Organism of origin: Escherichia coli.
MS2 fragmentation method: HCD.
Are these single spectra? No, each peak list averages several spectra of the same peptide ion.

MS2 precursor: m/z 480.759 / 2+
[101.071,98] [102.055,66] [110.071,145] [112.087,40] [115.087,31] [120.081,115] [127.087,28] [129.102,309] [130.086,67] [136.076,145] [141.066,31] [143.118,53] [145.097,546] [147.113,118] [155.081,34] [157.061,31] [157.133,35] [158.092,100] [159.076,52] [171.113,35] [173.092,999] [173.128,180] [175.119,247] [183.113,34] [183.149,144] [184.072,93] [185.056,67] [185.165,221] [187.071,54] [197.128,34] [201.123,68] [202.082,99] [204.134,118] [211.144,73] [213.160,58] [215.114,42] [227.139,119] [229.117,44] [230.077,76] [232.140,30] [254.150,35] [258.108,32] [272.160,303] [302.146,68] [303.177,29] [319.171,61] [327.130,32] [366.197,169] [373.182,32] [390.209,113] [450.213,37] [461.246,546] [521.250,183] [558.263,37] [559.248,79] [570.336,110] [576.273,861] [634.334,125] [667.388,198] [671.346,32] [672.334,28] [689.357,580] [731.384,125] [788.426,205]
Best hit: TAVIN(+0.98)AASGR
Confidence: confident
PTMs: deamidation on N5 | Chemical formula: C39H69N13O15 | Explained intensity: 64% | Bonds covered: 8 of 9 | Source protein: Maltose/maltodextrin-binding periplasmic protein (malE, P0AEX9) | Residues: 371-380 | Protein's organism: Escherichia coli | Order taken from the database: T1-A2
Assignments:
112.09  imm. R-NH3
141.07  internal AS-H2O
143.12  internal AV-CO
145.10  a2
155.08  b2-H2O
158.09  y1-NH3
159.08  internal AS
171.11  internal AV
173.09  b2
175.12  y1
185.17  internal VI-CO
187.07  internal N(+0.98)A
201.12  internal IN(+0.98)-CO
213.16  internal VI
215.11  y2-NH3
229.12  internal IN(+0.98)
232.14  y2
254.15  b3-H2O
258.11  internal N(+0.98)AA
272.16  b3
302.15  y3-NH3
319.17  y3
373.18  y4-NH3
390.21  y4
461.25  y5
558.26  y6-H2O
559.25  y6-NH3
576.27  y6
671.35  y7-H2O
672.33  y7-NH3
689.36  y7
788.43  y8